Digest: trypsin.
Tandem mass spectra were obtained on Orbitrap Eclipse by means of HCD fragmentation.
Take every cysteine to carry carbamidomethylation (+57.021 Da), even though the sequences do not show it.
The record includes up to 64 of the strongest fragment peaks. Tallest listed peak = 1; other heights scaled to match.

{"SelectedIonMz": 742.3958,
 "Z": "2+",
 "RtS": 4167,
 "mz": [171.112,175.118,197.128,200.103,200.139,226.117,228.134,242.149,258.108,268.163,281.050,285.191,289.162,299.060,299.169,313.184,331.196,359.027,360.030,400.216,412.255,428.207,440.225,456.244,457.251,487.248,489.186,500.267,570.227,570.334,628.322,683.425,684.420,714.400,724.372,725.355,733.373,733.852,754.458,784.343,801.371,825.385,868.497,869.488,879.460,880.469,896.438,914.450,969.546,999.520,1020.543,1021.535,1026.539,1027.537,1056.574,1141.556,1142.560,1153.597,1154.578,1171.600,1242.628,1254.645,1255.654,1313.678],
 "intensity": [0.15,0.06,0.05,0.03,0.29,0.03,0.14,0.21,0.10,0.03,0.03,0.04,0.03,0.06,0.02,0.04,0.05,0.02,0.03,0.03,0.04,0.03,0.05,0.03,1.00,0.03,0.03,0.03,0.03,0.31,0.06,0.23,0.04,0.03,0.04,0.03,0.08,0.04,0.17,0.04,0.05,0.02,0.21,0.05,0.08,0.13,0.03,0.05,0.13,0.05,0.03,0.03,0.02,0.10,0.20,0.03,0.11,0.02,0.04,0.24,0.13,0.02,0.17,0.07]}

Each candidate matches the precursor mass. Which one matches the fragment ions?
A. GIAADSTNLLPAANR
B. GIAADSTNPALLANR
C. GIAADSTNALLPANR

The peptide is GIAADSTNALLPANR (C).

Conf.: confident
Fragment assignments: 457.251 y4 | 570.334 y5 | 1171.600 y11 | 683.425 y6 | 868.497 y8 | 242.149 b3 | 1056.574 y10 | 754.458 y7 | 171.112 b2 | 1242.628 y12 | 969.546 y9 | 1027.537 b11 | 258.108 int. AAD | 1313.678 y13 | 175.118 y1 | 440.225 y4-NH3 | 914.450 b10 | 801.371 b9 | 1154.578 y11-NH3 | 784.343 b9-NH3 | 313.184 b4 | 285.191 a4 | 412.255 int. NALL | 896.438 b10-H2O | 400.216 a5 | 289.162 y2 | 428.207 b5 | 1153.597 y11-H2O | 299.169 int. NAL
Probably co-isolated: NILDFPQHVSPSK/2 at m/z 741.39, with 228.134 b2 | 331.196 y3 | 456.244 b4 | 879.460 y8 | 1026.539 y9 | 1141.556 y10 | 1254.645 y11